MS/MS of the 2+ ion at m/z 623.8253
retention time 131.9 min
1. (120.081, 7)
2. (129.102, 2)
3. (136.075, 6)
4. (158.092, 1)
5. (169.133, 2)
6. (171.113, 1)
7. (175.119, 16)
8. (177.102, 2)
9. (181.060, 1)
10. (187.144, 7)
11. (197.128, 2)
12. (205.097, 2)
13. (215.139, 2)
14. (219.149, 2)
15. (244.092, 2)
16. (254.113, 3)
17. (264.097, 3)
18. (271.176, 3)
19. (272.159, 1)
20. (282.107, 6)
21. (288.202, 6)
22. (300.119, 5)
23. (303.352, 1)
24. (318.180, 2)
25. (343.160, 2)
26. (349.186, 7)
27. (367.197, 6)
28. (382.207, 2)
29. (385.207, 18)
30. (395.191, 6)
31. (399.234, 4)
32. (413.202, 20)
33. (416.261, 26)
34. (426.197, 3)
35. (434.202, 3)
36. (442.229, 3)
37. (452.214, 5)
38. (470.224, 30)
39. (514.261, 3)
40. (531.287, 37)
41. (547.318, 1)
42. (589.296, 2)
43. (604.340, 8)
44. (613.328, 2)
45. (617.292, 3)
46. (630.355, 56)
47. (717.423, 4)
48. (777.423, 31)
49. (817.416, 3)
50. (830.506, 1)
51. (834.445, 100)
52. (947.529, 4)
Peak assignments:
| m/z | ion |
|---|---|
| 175.119 | y1 |
| 288.202 | y2 |
| 416.261 | y3 |
| 531.287 | y4 |
| 630.355 | y5 |
| 777.423 | y6 |
| 834.445 | y7 |
| 947.529 | y8 |
| 300.119 | b3 |
| 413.202 | b4 |
| 470.224 | b5 |
| 617.292 | b6 |
| 158.092 | y1-17 |
| 271.176 | y2-17 |
| 399.234 | y3-17 |
| 514.261 | y4-17 |
| 613.328 | y5-17 |
| 817.416 | y7-17 |
| 181.060 | b2-18 |
| 282.107 | b3-18 |
| 395.191 | b4-18 |
| 452.214 | b5-18 |
| 385.207 | a4 |
| 442.229 | a5 |
| 589.296 | a6 |
| 171.113 | internal LG |
| 177.102 | internal GF-28 |
| 187.144 | internal TL-28 |
| 197.128 | internal TL-18 |
| 205.097 | internal GF |
| 215.139 | internal TL |
| 244.092 | internal DQ |
| 272.159 | internal TLG |
| 318.180 | internal LGF |
| 343.160 | internal VDQ |
| 120.081 | immonium F |
Leading candidate: (pyro)-QSTLGFVDQLR - 99%
Modifications: cyclisation to pyroglutamate on the N-terminus; Explained intensity: 89%; Observed mass: 1245.636 Da; Residues the ladder does not order: Q1-T3

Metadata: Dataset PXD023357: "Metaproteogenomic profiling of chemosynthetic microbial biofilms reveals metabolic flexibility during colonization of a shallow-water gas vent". Digestion: trypsin.